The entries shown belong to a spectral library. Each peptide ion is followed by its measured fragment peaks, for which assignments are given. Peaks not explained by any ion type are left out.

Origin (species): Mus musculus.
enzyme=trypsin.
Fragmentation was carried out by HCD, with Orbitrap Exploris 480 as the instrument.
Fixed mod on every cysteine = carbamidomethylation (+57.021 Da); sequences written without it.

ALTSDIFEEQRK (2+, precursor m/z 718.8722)
[120.081,42][immonium F] [129.102,100][y1-H2O]
[130.086,32][y1-NH3] [147.113,65][y1]
[157.134,32][a2] [185.128,28][b2]
[709.857,24][parent-H2O^2] [836.427,22][y6]
[1064.533,16][y8] [1151.568,18][y9]
Reliability: 99%

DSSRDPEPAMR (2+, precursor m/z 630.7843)
[112.087,6][immonium R-NH3] [158.092,7][y1-NH3]
[169.097,5][int(PA)] [175.072,7][a2]
[175.119,40][y1] [203.066,4][b2]
[289.132,8][y2-NH3] [442.691,4][b8^2]
[446.197,17][b4] [457.222,12][y4-NH3]
[474.249,56][y4] [543.211,3][b5-H2O]
[544.200,6][b5-NH3] [561.225,60][b5]
[564.268,3][y10-H2O^2] [573.271,51][y10^2]
[586.268,3][y5-NH3] [621.781,10][parent-H2O^2]
[622.278,16][parent-NH3^2] [700.343,100][y6]
[759.326,10][a7] [787.320,34][b7]
[815.371,9][y7] [927.410,5][a9]
[955.414,11][b9] [1058.458,9][a10]
[1086.459,8][b10]
Reliability: 99%

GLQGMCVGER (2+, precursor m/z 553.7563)
[133.043,9][immonium C(cam)] [143.118,67][a2]
[158.092,6][y1-NH3] [171.113,16][b2]
[175.119,29][y1] [186.087,5][int(QG)]
[299.171,4][b3] [317.127,8][int(QGM)]
[344.156,5][y3-NH3] [349.100,5][int(GMC)]
[361.183,35][y3] [443.221,3][y4-NH3]
[459.699,35][y8-H2O^2] [460.190,5][y8-NH3^2]
[603.255,4][y5-NH3] [620.281,35][y5]
[751.321,21][y6] [808.343,100][y7]
[918.389,3][y8-H2O] [919.376,25][y8-NH3]
[936.402,32][y8]
Reliability: 99%

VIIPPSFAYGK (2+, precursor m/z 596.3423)
[120.081,62][immonium F] [129.102,40][y1-H2O]
[130.086,10][y1-NH3] [136.076,37][immonium Y]
[147.113,18][y1] [183.149,10][int(IP-CO)]
[185.165,100][a2] [204.134,8][y2]
[211.143,8][int(IP)] [213.160,84][b2]
[367.197,10][y3] [385.196,14][y7^2]
[403.198,9][int(PSFA)] [429.212,8][int(PPSF)]
[433.724,39][y8^2] [438.236,8][y4]
[500.251,16][int(PPSFA)] [585.301,8][y5]
[663.315,13][int(PPSFAY)] [672.335,12][y6]
[769.388,46][y7] [866.440,91][y8]
[979.527,10][y9]
Reliability: 99%

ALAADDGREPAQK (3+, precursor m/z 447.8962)
[112.087,8][immonium R-NH3] [129.102,38][y1-H2O]
[130.086,19][y1-NH3] [147.113,25][y1]
[157.133,100][a2] [185.128,30][b2]
[257.160,7][y2-H2O] [258.108,4][int(AAD)]
[258.144,13][y2-NH3] [329.154,5][int(DGR)]
[393.218,12][y7^2] [443.263,9][y4]
[444.183,12][int(DDGR)] [450.730,12][y8^2]
[508.243,8][y9^2] [543.761,22][y10^2]
[570.769,9][y11-NH3^2] [579.280,49][y11^2]
[785.425,8][y7] [900.448,8][y8]
[998.458,5][y9-NH3] [1015.480,13][y9]
Reliability: 99%